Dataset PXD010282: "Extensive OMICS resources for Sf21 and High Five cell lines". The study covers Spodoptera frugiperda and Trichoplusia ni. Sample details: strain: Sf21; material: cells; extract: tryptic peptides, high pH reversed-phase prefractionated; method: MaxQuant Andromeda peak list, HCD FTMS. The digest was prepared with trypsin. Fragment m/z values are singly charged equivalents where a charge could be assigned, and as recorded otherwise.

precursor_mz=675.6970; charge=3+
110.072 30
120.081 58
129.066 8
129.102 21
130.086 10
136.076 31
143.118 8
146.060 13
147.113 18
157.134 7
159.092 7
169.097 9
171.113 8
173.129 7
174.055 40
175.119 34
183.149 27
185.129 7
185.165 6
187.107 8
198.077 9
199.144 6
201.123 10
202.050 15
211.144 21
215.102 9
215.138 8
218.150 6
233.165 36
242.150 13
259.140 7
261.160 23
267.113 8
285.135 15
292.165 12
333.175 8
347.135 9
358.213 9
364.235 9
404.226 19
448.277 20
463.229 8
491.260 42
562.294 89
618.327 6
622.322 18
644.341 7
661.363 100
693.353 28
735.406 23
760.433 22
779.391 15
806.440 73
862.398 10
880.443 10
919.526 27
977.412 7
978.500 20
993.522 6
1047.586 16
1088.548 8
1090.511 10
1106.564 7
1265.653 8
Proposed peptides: {"ILHEELALQW(diox)VVASGATR": "90%"}
Elemental formula: C90H145N25O28; Calculated mass: 2024.0691 Da; Precursor mass error: +0.0 ppm; Share of listed intensity explained: 53%; Bond coverage: 12 of 17; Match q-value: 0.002; Precursor neutral mass: 2024.069 Da; Residues whose order the peaks leave open: I1-H3, G15-T17
Fragment ions: 175.119 [y1 +R] | 404.226 [y4 +GAT] | 491.260 [y5 +S] | 562.294 [y6 +A] | 661.363 [y7 +V] | 760.433 [y8 +V] | 978.500 [y9 +W(diox)] | 1106.564 [y10 +Q] | 364.235 [b3 +ILH] | 622.322 [b5 +EE] | 735.406 [b6 +L] | 806.440 [b7 +A] | 919.526 [b8 +L] | 1047.586 [b9 +Q] | 1265.653 [b10 +W(diox)] | 259.140 [y2-NH3] | 644.341 [y7-NH3] | 1088.548 [y10-H2O] | 129.066 [int(GA)] | 143.118 [int(VA-CO)] | 157.134 [int(LA-CO)] | 171.113 [int(VA)] | 185.129 [int(LA)] | 199.144 [int(VV)] | 242.150 [int(LQ)] | 347.135 [int(QW(diox))] | 110.072 [Imm-H] | 159.092 [Imm-W]